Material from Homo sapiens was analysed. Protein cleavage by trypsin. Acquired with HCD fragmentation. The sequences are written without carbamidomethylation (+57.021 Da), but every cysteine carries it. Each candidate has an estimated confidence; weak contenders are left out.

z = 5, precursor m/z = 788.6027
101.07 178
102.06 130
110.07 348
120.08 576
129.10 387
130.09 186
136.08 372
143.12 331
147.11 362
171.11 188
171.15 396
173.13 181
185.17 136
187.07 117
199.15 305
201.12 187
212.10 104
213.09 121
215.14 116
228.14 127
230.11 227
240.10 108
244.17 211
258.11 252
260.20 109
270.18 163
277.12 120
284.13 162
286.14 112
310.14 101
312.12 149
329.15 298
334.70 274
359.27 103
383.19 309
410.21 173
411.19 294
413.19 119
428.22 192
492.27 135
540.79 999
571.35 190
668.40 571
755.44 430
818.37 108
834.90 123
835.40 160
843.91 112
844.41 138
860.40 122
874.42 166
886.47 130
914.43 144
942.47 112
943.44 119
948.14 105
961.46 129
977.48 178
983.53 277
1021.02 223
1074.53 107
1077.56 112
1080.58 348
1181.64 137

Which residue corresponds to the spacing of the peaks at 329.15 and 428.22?
gap=99.07; residue=valine (V); residue mass=99.07

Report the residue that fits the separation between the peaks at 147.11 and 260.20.
The gap amounts to 113.09; the matching residue is leucine or isoleucine (L/I) at residue mass 113.08.

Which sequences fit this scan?
1. QEAVFENLDKPGETQVISYEMLHVTPPMSPPDVLK | 99%

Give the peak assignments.
101.07  a1+
102.06  immonium E
110.07  immonium H
120.08  immonium F
129.10  y1-H2O+
130.09  y1-NH3+
136.08  immonium Y
143.12  internal AV-CO
147.11  y1+
171.11  internal AV
173.13  internal IS-CO
187.07  internal GE
201.12  internal IS
213.09  internal PD
228.14  internal NL
230.11  a2+
240.10  b2-H2O+
258.11  b2+
260.20  y2+
277.12  internal FE
284.13  internal PGE
310.14  internal PPD
312.12  b3-NH3+
329.15  b3+
334.70  y6++
359.27  y3+
410.21  b4-H2O+
411.19  b4-NH3+
413.19  internal PPMS
428.22  b4+
492.27  y9++
540.79  y10++
571.35  y5+
668.40  y6+
755.44  y7+
818.37  b7+
834.90  b15-H2O++
835.40  b15-H2O++ isotope
843.91  b15++
844.41  b15++ isotope
886.47  y8+
914.43  b8-NH3+
983.53  y9+
1021.02  y18++
1077.56  y19++
1080.58  y10+
1181.64  y11+

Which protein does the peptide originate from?
Sulfide:quinone oxidoreductase, mitochondrial (SQOR, Q9Y6N5), residues 271 to 305.